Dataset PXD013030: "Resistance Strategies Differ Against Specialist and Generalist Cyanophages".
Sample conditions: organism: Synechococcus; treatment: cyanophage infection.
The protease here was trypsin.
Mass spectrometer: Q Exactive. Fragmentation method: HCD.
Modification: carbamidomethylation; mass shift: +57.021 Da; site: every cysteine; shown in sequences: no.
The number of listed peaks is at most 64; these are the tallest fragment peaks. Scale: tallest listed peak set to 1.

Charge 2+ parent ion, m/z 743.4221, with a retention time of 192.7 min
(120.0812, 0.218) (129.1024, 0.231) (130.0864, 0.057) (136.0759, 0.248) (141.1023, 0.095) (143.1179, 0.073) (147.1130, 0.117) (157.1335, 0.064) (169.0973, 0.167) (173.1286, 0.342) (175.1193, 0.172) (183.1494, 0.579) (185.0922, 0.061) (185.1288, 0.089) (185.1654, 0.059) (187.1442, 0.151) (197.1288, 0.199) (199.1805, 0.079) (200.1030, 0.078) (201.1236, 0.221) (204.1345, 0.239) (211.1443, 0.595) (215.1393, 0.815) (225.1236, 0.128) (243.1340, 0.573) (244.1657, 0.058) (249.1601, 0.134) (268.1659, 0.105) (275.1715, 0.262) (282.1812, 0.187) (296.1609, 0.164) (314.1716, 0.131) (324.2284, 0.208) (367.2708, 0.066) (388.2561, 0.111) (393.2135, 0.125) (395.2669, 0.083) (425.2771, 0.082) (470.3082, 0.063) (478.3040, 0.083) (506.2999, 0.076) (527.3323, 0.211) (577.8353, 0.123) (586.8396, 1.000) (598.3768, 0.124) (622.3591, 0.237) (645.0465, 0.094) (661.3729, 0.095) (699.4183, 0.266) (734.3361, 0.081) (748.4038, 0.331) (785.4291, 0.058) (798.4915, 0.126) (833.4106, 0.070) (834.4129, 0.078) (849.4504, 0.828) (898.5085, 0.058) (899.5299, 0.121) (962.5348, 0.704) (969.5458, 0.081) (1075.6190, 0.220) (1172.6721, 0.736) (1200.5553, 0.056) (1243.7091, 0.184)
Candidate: EIAPLLTSCLLAGK (prob. 0.99)
Calculated mass: 1484.8273 Da
Precursor mass error: +1.6 ppm
Matched intensity: 72%
Backbone bonds with an ion: 11 of 13
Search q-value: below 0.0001
Neutral mass: 1484.830 Da
Assigned peaks: 147.11 -> y1, 204.13 -> y2, 275.17 -> y3, 388.26 -> y4, 661.37 -> y6, 748.40 -> y7, 849.45 -> y8, 962.53 -> y9, 1075.62 -> y10, 1172.67 -> y11, 586.84 -> y11^2, 1243.71 -> y12, 622.36 -> y12^2, 243.13 -> b2, 314.17 -> b3, 129.10 -> y1-18, 130.09 -> y1-17, 577.84 -> y11-18^2, 225.12 -> b2-18, 296.16 -> b3-18, 393.21 -> b4-18, 506.30 -> b5-18, 215.14 -> a2, 141.10 -> AP-28 internal, 157.13 -> IA-28 internal, 169.10 -> AP internal, 183.15 -> PL-28 internal, 185.13 -> IA internal, 211.14 -> PL internal, 282.18 -> IAP internal, 324.23 -> PLL internal, 395.27 -> IAPL internal, 425.28 -> PLLT internal